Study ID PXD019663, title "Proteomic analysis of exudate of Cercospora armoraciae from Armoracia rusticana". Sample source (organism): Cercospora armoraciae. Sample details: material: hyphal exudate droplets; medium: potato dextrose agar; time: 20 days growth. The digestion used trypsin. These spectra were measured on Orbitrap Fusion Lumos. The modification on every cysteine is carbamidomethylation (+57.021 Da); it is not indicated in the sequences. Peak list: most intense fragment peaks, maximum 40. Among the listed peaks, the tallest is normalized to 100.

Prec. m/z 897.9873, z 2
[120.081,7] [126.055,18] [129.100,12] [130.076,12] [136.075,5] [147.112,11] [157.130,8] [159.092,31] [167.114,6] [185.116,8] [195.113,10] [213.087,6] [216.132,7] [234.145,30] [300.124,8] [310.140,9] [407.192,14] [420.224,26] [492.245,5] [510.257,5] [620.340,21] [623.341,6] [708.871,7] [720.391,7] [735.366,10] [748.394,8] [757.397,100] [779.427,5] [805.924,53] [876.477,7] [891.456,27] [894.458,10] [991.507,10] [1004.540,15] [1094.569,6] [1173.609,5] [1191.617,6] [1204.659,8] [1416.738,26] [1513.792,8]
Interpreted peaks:
- y1, 147.112
- y2, 234.145
- y3, 420.224
- y5, 620.340
- y6, 735.366
- y8, 891.456
- y9, 1004.540
- y11, 1204.659
- y13, 1416.738
- y13^2, 708.871
- y14, 1513.792
- y14^2, 757.397
- y15^2, 805.924
- y2-H2O, 216.132
- y14-H2O^2, 748.394
- PP internal, 195.113
- PD internal, 213.087
- PPD internal, 310.140
- PPPD internal, 407.192
- PPDSL internal, 510.257
- PPDSLL internal, 623.341
- Imm-W, 159.092
Proposed sequence: ALPPPDSLLGVDSLWSK (near certain, 99%)
Modified residues: none
Molecular formula: C83H131N19O25
Theoretical neutral mass: 1793.9564 Da
Mass error: +2.1 ppm
Matched intensity: 75%
Backbone bonds with an ion: 11 of 16
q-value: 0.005
Precursor neutral mass: 1793.960 Da
Cleavage: one end was not made by the enzyme